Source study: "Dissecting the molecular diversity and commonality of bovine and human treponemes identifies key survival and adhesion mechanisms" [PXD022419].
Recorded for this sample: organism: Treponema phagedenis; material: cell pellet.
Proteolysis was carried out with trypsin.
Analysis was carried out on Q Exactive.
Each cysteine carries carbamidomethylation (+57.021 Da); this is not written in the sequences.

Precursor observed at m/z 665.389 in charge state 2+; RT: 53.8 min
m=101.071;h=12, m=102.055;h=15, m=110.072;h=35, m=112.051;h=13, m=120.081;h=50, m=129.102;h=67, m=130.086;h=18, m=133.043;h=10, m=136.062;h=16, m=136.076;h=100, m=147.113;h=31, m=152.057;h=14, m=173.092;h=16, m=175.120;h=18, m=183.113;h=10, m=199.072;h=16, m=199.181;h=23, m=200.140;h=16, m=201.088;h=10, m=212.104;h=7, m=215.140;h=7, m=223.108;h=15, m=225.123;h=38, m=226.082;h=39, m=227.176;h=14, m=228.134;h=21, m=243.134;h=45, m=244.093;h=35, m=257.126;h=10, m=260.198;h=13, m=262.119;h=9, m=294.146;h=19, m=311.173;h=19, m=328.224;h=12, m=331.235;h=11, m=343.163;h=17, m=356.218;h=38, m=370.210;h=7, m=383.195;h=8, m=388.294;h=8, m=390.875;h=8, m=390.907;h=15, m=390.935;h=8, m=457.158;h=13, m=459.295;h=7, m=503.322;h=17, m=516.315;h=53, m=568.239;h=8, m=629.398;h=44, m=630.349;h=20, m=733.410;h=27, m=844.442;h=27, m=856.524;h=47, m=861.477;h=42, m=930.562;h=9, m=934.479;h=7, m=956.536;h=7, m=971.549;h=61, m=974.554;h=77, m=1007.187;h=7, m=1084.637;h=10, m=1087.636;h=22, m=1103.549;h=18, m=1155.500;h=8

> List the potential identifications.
{"[Acetyl]-SIILQTEDLKK": "fairly high, 90%"}

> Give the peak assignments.
- 101.071: immonium Q
- 102.055: a1
- 129.102: y1-H2O
- 130.086: y1-NH3
- 147.113: y1
- 215.140: a2
- 225.123: b2-H2O
- 243.134: b2
- 328.224: a3
- 356.218: b3
- 388.294: y3
- 503.322: y4
- 733.410: y6
- 844.442: y7-NH3
- 861.477: y7
- 956.536: y8-H2O
- 974.554: y8
- 1087.636: y9
Probable second peptide in the scan: ENIDGGLIGGAALK [z=2] - b2 244.093, y2 260.198, y3 331.235, y5 459.295, y6 516.315, y7 629.398, y10 856.524, y11 971.549, y12 1084.637